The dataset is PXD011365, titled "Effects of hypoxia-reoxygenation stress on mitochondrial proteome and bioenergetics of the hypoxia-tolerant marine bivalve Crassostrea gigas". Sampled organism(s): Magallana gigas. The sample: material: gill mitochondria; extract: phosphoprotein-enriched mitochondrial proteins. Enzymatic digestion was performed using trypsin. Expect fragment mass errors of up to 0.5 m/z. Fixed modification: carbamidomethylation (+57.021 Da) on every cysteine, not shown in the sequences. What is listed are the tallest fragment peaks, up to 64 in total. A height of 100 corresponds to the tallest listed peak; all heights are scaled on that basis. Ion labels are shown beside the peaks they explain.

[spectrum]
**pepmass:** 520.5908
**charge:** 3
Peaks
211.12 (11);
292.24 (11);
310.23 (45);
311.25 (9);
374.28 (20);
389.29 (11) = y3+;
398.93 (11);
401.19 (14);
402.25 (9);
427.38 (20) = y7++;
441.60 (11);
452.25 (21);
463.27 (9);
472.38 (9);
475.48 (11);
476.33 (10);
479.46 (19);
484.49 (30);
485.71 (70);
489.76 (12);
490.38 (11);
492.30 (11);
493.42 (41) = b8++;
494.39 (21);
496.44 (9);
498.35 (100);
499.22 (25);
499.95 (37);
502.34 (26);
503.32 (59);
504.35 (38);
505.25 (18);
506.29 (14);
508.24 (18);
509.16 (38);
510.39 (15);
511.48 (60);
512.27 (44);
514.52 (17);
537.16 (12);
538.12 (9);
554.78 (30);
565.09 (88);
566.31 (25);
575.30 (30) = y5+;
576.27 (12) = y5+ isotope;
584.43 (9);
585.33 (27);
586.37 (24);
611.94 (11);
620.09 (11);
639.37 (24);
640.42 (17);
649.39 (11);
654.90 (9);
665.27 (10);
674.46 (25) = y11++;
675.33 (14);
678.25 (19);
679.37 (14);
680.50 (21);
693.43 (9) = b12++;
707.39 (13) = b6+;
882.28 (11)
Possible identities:
1) IVEHEVMM[+15.9949]ADLTR (50%)
2) IVEHEVM[+15.9949]MADLTR (45%)
The doubt is over which residue is modified.